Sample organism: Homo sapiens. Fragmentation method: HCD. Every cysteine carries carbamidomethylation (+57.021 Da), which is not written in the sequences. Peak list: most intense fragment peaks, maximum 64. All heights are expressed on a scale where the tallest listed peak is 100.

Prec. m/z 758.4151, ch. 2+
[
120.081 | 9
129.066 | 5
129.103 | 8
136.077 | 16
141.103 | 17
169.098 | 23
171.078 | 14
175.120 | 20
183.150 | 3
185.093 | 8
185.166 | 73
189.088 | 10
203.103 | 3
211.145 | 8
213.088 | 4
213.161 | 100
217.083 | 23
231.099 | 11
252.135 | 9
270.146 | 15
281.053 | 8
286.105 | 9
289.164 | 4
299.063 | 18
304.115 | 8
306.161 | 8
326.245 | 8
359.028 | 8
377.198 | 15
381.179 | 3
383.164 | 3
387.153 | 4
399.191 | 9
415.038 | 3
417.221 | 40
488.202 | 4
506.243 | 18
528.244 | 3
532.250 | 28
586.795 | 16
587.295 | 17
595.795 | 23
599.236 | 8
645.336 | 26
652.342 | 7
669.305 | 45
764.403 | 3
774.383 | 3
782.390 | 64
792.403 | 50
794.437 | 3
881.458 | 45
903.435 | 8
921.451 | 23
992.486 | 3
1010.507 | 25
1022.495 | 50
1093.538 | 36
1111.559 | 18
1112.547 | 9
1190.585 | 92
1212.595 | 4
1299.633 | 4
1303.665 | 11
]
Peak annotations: b2 at 213.161, y10 at 1190.585, a2 at 185.166, y6 at 792.403, y8 at 1022.495, y3 at 417.221, y9 at 1093.538, y4 at 532.250, y5 at 645.336, y7 at 921.451, int PA at 169.098, y10^2 at 595.795, y1 at 175.120, y10-H2O^2 iso1 at 587.295, int PA-CO at 141.103, y10-H2O^2 at 586.795, int PAT at 270.146, y11 at 1303.665, int TE at 231.099, int PAT-H2O at 252.135, int PATE at 399.191, imm(F) at 120.081, int LP at 211.145, b3 at 326.245, y7-H2O at 903.435, y11^2 at 652.342, y2 at 289.164, int TE-H2O at 213.088, int LP-CO at 183.150, y6-H2O at 774.383, int TE-CO at 203.103
Shortlist:
#1 IVLPATEFLDQNR | very high, 99%
Chemical formula: C68H110N18O21; Theoretical neutral mass: 1514.8093 Da; Intensity explained: 63%; Source protein: DCC-interacting protein 13-beta (APPL2, Q8NEU8); Protein's organism: Homo sapiens; Order not shown by the fragments: I1-V2